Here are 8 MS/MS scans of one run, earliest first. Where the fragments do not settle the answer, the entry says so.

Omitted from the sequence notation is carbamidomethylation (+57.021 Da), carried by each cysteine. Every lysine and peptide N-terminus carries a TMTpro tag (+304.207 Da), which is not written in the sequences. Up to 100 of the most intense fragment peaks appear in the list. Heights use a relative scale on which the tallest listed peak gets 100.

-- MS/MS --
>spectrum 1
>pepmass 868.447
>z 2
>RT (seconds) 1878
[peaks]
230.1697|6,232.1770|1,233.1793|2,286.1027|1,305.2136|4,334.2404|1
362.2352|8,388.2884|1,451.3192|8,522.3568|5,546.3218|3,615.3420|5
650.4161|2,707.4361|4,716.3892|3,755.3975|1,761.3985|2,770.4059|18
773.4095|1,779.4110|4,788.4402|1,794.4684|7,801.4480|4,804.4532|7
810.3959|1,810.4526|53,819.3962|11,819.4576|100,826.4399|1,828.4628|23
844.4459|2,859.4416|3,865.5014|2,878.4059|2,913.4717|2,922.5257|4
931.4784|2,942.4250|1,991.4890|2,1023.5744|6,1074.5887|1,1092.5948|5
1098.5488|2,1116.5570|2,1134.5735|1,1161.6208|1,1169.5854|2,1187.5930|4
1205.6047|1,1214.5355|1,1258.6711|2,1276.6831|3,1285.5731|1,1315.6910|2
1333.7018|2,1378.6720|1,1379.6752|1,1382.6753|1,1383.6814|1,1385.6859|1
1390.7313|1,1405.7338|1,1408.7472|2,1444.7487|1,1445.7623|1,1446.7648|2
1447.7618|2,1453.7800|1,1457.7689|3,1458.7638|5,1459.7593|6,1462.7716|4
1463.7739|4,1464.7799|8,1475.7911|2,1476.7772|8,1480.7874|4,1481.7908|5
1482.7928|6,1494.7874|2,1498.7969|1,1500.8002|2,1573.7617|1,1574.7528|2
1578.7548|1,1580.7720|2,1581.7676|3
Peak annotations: 451.32 y1 +K; 522.36 y2 +A; 650.42 y3 +Q; 707.44 y4 +G; 794.47 y5 +S; 865.50 y6 +A; 922.53 y7 +G; 1023.57 y8 +T; 362.24 b1 +G; 546.32 b3 +PS; 942.43 b7; 1214.54 b10 +SGQ; 1285.57 b11 +A; 1092.59 y9-H3PO4; 1276.68 y11-H3PO4; 615.34 b4-H3PO4; 716.39 b5-H3PO4; 773.41 b6-H3PO4; 844.45 b7-H3PO4; 931.48 b8-H3PO4; 1116.56 b10-H3PO4; 1187.59 b11-H3PO4; 334.24 a1; 819.46 precursor-H3PO4++; 859.44 precursor-H2O++; 305.21 intact tag
Assignment: GPSS[Phospho]TGASGQAK
Confidence: 98%
Formula: C57[13C]14H121N16[15N]4O27P | Calculated mass: 1734.8799 Da | Protein's organism: Homo sapiens | Order not fixed by the main ion series: P2-S3

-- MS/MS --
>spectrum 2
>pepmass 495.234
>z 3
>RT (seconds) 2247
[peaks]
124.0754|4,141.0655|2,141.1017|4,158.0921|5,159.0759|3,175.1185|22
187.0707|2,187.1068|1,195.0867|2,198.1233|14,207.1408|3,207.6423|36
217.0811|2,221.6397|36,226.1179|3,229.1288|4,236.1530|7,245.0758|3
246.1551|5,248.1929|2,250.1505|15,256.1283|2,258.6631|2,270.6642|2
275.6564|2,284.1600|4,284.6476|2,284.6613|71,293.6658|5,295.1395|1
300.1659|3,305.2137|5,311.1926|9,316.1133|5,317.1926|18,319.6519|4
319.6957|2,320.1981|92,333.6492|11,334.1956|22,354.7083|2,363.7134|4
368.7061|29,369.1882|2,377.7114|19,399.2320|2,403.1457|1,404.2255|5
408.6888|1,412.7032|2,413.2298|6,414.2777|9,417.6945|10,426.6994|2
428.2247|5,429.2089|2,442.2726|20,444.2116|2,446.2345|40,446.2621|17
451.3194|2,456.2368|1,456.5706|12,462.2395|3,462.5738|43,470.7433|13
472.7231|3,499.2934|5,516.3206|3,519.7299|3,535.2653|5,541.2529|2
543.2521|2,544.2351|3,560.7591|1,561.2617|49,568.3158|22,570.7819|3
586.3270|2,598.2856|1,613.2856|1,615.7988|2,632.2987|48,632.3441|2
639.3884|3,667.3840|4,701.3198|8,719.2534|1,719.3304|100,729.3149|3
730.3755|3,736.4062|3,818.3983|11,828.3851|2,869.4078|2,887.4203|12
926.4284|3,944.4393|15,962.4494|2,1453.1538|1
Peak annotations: 175.12 y1 +R; 246.16 y2 +A; 317.19 y3 +A; 446.23 y4 +E; 561.26 y5 +D; 632.30 y6 +A; 719.33 y7 +S; 818.40 y8 +V; 442.27 b1 +H; 221.64 b1++; 499.29 b2 +G; 250.15 b2++; 333.65 b3++ +S[Phospho]; 426.70 b5++ +VS; 519.73 b7++ +AD; 158.09 y1-NH3; 229.13 y2-NH3; 300.17 y3-NH3; 428.22 y4-H2O; 429.21 y4-NH3; 543.25 y5-H2O; 544.24 y5-NH3; 701.32 y7-H2O; 887.42 y9-H3PO4; 444.21 y9-H3PO4++; 944.44 y10-H3PO4; 472.72 y10-H3PO4++; 568.32 b3-H3PO4; 284.66 b3-H3PO4++; 667.38 b4-H3PO4; 334.20 b4-H3PO4++; 377.71 b5-H3PO4++; 417.69 b5-H2O++; 413.23 b6-H3PO4++; 470.74 b7-H3PO4++; 535.27 b8-H3PO4++; 570.78 b9-H3PO4++; 414.28 a1; 462.57 precursor-H3PO4+++; 141.07 internal SA-H2O; 159.08 internal SA; 187.07 internal AD; 187.11 internal VS; 217.08 internal DE-CO; 245.08 internal DE; 316.11 internal ADE; 403.15 internal SADE; 305.21 intact tag
Assignment: HGS[Phospho]VSADEAAR
Confidence: 99%
Formula: C51[13C]7H96N17[15N]2O24P | Calculated mass: 1482.6789 Da | Protein's organism: Homo sapiens | Order not fixed by the main ion series: none

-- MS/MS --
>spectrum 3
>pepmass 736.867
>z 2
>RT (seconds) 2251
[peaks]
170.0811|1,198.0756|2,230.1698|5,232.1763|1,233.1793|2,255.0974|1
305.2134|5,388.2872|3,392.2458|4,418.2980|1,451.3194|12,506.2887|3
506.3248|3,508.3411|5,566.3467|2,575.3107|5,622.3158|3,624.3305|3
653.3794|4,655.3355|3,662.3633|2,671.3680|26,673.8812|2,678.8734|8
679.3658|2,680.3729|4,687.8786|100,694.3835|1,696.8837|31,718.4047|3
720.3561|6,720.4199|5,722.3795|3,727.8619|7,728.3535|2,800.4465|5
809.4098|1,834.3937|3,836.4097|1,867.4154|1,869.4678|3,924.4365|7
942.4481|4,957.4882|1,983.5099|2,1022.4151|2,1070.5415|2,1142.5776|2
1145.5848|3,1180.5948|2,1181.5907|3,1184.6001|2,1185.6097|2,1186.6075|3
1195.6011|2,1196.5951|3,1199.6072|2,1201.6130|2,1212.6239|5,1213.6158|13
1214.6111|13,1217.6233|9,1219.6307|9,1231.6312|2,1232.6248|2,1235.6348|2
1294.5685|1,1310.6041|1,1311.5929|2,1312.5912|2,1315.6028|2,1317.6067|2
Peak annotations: 451.32 y1 +K; 566.35 y2 +D; 653.38 y3 +S; 800.45 y4 +F; 392.25 b1 +S; 506.29 b2 +N; 1022.42 b6; 869.47 y5-H3PO4; 983.51 y6-H3PO4; 575.31 b3-H3PO4; 722.38 b4-H3PO4; 809.41 b5-H3PO4; 924.44 b6-H3PO4; 687.88 precursor-H3PO4++; 727.86 precursor-H2O++; 728.35 precursor-NH3++; 305.21 intact tag
Assignment: SNS[Phospho]FSDK
Confidence: 99%
Formula: C48[13C]14H100N11[15N]4O23P | Calculated mass: 1471.7205 Da | Protein's organism: Homo sapiens | Order not fixed by the main ion series: none

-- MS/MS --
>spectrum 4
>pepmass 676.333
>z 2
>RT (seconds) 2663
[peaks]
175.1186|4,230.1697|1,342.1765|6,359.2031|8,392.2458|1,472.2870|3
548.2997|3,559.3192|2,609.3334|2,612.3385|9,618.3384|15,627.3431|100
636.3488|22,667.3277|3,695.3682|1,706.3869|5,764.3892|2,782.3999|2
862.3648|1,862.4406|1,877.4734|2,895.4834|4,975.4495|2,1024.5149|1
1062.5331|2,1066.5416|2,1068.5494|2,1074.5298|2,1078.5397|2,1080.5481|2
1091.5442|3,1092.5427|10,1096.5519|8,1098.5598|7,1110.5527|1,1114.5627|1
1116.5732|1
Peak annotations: 175.12 y1 +R; 359.20 y3 +PS; 472.29 y4 +L; 559.32 y5 +S; 706.39 y6 +F; 392.25 b1 +S; 342.18 y3-NH3; 862.44 y8-H3PO4; 548.30 b3-H3PO4; 695.37 b4-H3PO4; 782.40 b5-H3PO4; 862.36 b5-H2O; 895.48 b6-H3PO4; 975.45 b6-H2O; 627.34 precursor-H3PO4++; 667.33 precursor-H2O++
Assignment: SSS[Phospho]FSLPSR
Confidence: 55%
Runners-up: SS[Phospho]SFSLPSR [45%]
Same sequence; the site is what is uncertain.
Protein's organism: Homo sapiens

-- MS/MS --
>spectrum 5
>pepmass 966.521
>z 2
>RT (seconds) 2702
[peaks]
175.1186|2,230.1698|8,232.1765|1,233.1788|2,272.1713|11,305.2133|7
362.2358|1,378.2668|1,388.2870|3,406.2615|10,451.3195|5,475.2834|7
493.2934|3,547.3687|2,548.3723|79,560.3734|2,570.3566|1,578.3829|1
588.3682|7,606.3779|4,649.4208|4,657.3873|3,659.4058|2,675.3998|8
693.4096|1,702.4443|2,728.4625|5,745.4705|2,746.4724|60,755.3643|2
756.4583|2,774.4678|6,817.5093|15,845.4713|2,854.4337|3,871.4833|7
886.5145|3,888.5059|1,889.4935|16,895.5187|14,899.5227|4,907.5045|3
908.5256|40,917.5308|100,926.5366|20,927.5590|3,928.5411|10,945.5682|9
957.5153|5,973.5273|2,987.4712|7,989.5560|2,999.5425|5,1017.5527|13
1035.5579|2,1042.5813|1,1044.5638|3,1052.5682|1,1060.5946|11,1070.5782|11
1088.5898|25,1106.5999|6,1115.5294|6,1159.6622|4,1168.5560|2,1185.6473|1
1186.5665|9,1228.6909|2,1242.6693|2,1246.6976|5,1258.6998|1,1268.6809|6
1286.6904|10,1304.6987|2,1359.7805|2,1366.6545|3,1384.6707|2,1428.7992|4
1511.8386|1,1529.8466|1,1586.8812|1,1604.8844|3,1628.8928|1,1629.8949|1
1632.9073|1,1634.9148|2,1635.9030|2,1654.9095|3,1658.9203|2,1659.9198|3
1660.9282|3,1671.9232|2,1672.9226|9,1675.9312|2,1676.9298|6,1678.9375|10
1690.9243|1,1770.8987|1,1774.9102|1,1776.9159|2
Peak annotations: 451.32 y1 +K; 548.37 y2 +P; 649.42 y3 +T; 746.47 y4 +P; 817.51 y5 +A; 945.57 y6 +Q; 1060.59 y7 +D; 1159.66 y8 +V; 1246.70 y9 +S; 1359.78 y10 +L; 406.26 b1 +T; 987.47 b6; 1115.53 b7 +Q; 1186.57 b8 +A; 1384.67 b10 +PT; 728.46 y4-H2O; 927.56 y6-H2O; 928.54 y6-NH3; 1042.58 y7-H2O; 1228.69 y9-H2O; 1428.80 y11-H3PO4; 475.28 b2-H3PO4; 588.37 b3-H3PO4; 675.40 b4-H3PO4; 755.36 b4-H2O; 774.47 b5-H3PO4; 854.43 b5-H2O; 889.49 b6-H3PO4; 1017.55 b7-H3PO4; 1088.59 b8-H3PO4; 1168.56 b8-H2O; 1185.65 b9-H3PO4; 1286.69 b10-H3PO4; 1366.65 b10-H2O; 378.27 a1; 917.53 precursor-H3PO4++; 957.52 precursor-H2O++; 305.21 intact tag
Assignment: TS[Phospho]LSVDQAPTPK
Confidence: 70%
Runners-up: TSLS[Phospho]VDQAPTPK [30%]
Same sequence; the site is what is uncertain.
Protein's organism: Homo sapiens

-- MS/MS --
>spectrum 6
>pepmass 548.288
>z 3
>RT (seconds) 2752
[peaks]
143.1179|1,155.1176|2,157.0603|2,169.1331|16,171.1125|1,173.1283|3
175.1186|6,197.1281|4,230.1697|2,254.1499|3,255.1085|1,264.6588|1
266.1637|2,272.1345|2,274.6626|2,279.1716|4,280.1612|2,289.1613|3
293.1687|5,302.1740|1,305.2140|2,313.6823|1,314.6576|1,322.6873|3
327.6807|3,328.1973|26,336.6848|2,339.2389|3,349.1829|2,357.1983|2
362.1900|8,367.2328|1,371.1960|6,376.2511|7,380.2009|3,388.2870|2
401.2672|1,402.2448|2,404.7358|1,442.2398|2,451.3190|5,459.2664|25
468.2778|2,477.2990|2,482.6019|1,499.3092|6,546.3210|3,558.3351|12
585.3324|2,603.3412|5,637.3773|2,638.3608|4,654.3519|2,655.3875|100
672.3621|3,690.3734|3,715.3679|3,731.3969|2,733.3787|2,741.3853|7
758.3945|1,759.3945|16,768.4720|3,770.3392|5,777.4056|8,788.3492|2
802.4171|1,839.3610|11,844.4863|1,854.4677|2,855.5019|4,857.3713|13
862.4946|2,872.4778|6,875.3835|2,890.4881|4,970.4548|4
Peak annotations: 175.12 y1 +R; 289.16 y2 +N; 402.24 y3 +I; 459.27 y4 +G; 558.34 y5 +V; 655.39 y6 +P; 328.20 y6++; 768.47 y7 +L; 855.50 y8 +S; 376.25 b1 +A; 477.30 b2 +T; 788.35 b5 +S[Phospho]GS; 875.38 b6 +S; 272.13 y2-NH3; 442.24 y4-NH3; 638.36 y6-NH3; 546.32 b3-H3PO4; 603.34 b4-H3PO4; 690.37 b5-H3PO4; 770.34 b5-H2O; 777.41 b6-H3PO4; 857.37 b6-H2O; 890.49 b7-H3PO4; 970.45 b7-H2O; 143.12 internal GI-CO; 169.13 internal PV-CO; 171.11 internal GI; 197.13 internal PV; 254.15 internal PVG; 367.23 internal LPVG; 305.21 intact tag
Assignment: ATS[Phospho]GSSLPVGINR
Confidence: 95%
Formula: C60[13C]7H117N18[15N]2O25P | Calculated mass: 1641.8412 Da | Protein's organism: Homo sapiens | Order not fixed by the main ion series: S3-S5

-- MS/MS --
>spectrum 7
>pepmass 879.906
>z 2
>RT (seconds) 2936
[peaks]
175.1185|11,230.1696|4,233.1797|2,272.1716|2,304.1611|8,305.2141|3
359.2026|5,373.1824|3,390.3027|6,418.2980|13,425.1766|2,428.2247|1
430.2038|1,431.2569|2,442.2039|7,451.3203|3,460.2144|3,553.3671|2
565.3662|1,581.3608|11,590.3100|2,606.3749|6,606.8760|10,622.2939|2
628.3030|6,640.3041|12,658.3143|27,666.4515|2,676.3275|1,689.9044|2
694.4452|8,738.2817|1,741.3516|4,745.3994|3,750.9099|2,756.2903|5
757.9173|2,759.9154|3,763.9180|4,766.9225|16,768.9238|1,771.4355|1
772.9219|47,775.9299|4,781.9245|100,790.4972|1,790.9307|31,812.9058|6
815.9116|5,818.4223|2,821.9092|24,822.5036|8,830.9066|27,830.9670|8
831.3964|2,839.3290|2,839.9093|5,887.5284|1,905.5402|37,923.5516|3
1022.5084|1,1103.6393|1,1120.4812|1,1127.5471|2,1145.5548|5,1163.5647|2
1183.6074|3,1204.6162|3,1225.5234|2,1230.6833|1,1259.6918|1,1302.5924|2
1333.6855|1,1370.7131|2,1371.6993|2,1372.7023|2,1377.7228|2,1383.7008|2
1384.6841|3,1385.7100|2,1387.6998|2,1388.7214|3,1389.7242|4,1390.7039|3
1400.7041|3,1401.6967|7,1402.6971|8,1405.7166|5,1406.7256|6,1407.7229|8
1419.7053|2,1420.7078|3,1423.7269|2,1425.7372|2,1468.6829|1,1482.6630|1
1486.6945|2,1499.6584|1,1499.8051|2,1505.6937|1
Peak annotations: 175.12 y1 +R; 304.16 y2 +E; 756.29 y6; 418.30 b1 +L; 581.36 b2 +Y; 694.45 b3 +L; 822.50 b4 +Q; 373.18 y3-H3PO4; 460.21 y4-H3PO4; 658.31 y6-H3PO4; 738.28 y6-H2O; 839.33 y7-H3PO4; 905.54 b5-H3PO4; 1103.64 b7-H3PO4; 1183.61 b7-H2O; 390.30 a1; 553.37 a2; 666.45 a3; 305.21 intact tag
Assignment: LYLQT[Phospho]PTSS[Phospho]ER
Confidence: 90%
Runners-up: LYLQT[Phospho]PTS[Phospho]SER [10%]
Same sequence; the site is what is uncertain.
Formula: C64[13C]7H118N16[15N]2O29P2 | Calculated mass: 1757.7963 Da | Protein's organism: Homo sapiens | Order not fixed by the main ion series: P6-S9

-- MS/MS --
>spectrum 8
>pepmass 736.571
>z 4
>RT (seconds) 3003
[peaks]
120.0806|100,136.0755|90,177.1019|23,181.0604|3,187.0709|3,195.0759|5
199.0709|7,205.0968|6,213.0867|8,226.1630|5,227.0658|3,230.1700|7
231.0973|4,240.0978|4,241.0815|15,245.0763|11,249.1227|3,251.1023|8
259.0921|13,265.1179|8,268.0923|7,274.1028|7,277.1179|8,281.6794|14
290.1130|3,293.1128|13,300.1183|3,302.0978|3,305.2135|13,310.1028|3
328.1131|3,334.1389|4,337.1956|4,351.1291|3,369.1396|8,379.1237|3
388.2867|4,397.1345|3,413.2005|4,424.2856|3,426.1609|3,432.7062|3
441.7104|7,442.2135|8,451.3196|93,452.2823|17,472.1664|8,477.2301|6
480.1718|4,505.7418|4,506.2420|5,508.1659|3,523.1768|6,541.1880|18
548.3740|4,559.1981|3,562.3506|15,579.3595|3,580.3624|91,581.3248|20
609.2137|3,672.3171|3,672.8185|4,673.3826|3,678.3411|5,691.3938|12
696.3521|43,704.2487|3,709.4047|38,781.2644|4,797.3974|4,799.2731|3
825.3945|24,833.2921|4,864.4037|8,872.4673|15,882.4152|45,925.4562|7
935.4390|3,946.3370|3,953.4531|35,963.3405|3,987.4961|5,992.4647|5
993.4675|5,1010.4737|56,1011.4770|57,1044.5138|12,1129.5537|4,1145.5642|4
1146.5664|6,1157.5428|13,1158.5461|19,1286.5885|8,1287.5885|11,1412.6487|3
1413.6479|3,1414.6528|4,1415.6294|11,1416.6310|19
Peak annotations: 451.32 y1 +K; 226.16 y1++; 580.36 y2 +E; 709.40 y3 +E; 872.47 y4 +Y; 987.50 y5 +D; 1044.51 y6 +G; 1145.56 y7 +T; 452.28 b1 +F; 581.32 b2 +E; 696.35 b3 +D; 825.39 b4 +E; 882.42 b5 +G; 953.45 b6 +A; 1010.47 b7 +G; 1157.54 b8 +F; 1286.59 b9 +E; 1415.63 b10 +E; 562.35 y2-H2O; 281.68 y2-H2O++; 691.39 y3-H2O; 672.32 y9-H3PO4++; 678.34 b3-H2O; 864.40 b5-H2O; 935.44 b6-H2O; 992.46 b7-H2O; 424.29 a1; 797.40 a4; 925.46 a6; 1129.55 a8; 177.10 internal GF-CO; 187.07 internal EG; 205.10 internal GF; 213.09 internal ET-H2O; 227.07 internal ED-H2O; 231.10 internal ET; 241.08 internal EE-H2O; 245.08 internal ED; 249.12 internal FE-CO; 259.09 internal EE; 265.12 internal YE-CO; 274.10 internal TGD; 277.12 internal FE; 293.11 internal YE; 302.10 internal DEG; 334.14 internal GFE; 120.08 imm(F); 136.08 imm(Y); 305.21 intact tag; 672.82 y9-H3PO4++ iso1; 993.47 b7-H2O iso1; 1011.48 b7 iso1; 1146.57 y7 iso1; 1287.59 b9 iso1
Assignment: FEDEGAGFEESS[Phospho]ETGDYEEK
Confidence: 75%
Runners-up: FEDEGAGFEES[Phospho]SETGDYEEK [20%]
Same sequence; the site is what is uncertain.
Protein's organism: Homo sapiens

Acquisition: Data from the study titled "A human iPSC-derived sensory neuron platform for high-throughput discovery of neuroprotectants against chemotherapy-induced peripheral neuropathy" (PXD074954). Source organism: Homo sapiens. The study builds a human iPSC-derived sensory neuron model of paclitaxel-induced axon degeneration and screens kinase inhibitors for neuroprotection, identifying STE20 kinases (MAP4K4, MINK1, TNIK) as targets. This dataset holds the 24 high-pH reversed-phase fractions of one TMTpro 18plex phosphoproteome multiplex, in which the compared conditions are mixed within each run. Sample conditions: run type: fraction series; extract: Fe-NTA phosphopeptide enrichment; fraction: 18. Protease for the digest: trypsin. Precursors were fragmented using HCD; instrument: Orbitrap Ascend.